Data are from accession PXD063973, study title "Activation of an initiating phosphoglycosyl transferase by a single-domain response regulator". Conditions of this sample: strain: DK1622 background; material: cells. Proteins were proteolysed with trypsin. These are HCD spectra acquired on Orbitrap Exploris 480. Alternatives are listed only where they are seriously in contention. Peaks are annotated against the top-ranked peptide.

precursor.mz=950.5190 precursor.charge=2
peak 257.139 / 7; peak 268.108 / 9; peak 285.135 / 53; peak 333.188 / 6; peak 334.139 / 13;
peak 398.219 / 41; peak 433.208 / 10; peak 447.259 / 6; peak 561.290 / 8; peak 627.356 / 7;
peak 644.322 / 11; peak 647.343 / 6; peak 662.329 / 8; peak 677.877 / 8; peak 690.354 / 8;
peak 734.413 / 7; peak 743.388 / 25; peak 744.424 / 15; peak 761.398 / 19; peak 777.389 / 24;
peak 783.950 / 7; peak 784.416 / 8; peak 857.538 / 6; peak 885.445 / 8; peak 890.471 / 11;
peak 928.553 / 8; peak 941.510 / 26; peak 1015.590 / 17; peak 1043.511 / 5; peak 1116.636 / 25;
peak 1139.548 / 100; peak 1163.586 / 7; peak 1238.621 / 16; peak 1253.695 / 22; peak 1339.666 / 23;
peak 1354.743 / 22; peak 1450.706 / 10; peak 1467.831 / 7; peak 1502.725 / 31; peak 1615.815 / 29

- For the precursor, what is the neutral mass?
  With 1.00728 as the proton mass, (m/z − 1.00728) × 2 = 1899.023 Da.

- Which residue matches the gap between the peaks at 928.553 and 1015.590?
  The residue mass of serine (S) is 87.032, which matches the gap of 87.037.

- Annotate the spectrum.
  [(928.553, "y9"), (1015.590, "y10"), (1116.636, "y11"), (1253.695, "y12"), (627.356, "y12++"), (1354.743, "y13"), (677.877, "y13++"), (1467.831, "y14"), (734.413, "y14++"), (783.950, "y15++"), (334.139, "b3"), (433.208, "b4"), (647.343, "b6"), (885.445, "b8"), (1043.511, "b10"), (941.510, "p-H2O++")]

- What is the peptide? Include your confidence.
    GFEVLTHTSALGVSNLVR	firm

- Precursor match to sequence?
  theoretical_mz=950.5180; error=+1.1 ppm.